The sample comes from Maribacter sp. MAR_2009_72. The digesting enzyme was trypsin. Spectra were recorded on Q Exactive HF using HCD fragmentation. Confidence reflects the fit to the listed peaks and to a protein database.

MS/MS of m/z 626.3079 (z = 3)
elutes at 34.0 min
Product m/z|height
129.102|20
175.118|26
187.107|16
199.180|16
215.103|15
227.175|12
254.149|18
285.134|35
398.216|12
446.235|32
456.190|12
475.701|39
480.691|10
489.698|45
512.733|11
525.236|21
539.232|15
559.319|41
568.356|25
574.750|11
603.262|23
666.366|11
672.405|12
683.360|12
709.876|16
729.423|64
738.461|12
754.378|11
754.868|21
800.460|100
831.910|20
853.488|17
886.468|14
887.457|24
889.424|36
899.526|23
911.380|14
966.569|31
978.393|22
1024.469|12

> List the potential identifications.
VDDESHGTHVAGIIAAER (confidence 99%)

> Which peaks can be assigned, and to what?
y1 (175.118) | a2 (187.107) | internal II-CO (199.180) | b2 (215.103) | internal II (227.175) | y4 (446.235) | b9-H2O++ (480.691) | b9++ (489.698) | b10++ (539.232) | y5 (559.319) | b11++ (574.750) | b12++ (603.262) | y13++ (666.366) | y6 (672.405) | y14++ (709.876) | y7 (729.423) | y8 (800.460) | y16++ (831.910) | y17++ (889.424) | y9 (899.526) | b9 (978.393)

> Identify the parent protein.
Peptidase S8 (CJ263_08490, A0A223V4L2, Maribacter cobaltidurans), residues 285 to 302; number of other genes with the same peptide: 1.

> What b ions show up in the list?
b2, b9, b10, b11 and b12.

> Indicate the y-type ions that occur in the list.
y1, y4, y5, y6, y7, y8, y9, y13, y14, y16 and y17.

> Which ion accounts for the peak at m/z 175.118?
m/z 175.118 is labelled y1, which refers to the last residue (R), charge 1+.